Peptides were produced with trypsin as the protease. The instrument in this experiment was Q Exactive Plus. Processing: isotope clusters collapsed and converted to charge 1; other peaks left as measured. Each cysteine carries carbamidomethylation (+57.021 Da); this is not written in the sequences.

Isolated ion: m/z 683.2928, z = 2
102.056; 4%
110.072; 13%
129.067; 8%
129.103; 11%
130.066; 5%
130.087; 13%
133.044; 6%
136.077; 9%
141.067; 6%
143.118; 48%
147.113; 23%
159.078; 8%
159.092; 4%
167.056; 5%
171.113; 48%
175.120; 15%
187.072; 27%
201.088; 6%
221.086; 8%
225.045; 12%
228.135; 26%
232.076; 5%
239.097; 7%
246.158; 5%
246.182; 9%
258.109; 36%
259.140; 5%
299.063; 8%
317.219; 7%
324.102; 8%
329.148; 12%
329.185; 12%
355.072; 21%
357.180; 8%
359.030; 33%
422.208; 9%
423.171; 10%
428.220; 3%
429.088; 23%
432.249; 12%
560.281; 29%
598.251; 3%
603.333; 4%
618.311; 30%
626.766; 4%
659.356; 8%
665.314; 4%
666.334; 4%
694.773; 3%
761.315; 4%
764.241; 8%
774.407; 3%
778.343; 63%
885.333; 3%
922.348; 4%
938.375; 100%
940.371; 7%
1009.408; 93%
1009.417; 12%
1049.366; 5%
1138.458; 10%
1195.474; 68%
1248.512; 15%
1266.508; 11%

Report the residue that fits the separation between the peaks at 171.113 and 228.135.
Observed 57.022, residue mass 57.021, matched to glycine (G).

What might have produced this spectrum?
1. VAGEACCGEDAVK 99%

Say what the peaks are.
immonium E (102.056), int AG (129.067), y(1)-H2O (129.103), y(1)-NH3 (130.087), immonium C(cam) (133.044), a(2) (143.118), y(1) (147.113), int GE-CO (159.078), b(2) (171.113), int GE (187.072), int EA (201.088), b(3) (228.135), int AC (232.076), y(2) (246.182), int AGE (258.109), y(3) (317.219), int AGEA (329.148), a(4) (329.185), b(4) (357.180), b(5) (428.220), y(4) (432.249), y(6) (618.311), y(7)-NH3 (761.315), y(7) (778.343), y(8) (938.375), y(9) (1009.408), b(10) (1049.366), y(10) (1138.458), y(11) (1195.474), y(12)-H2O (1248.512), y(12) (1266.508)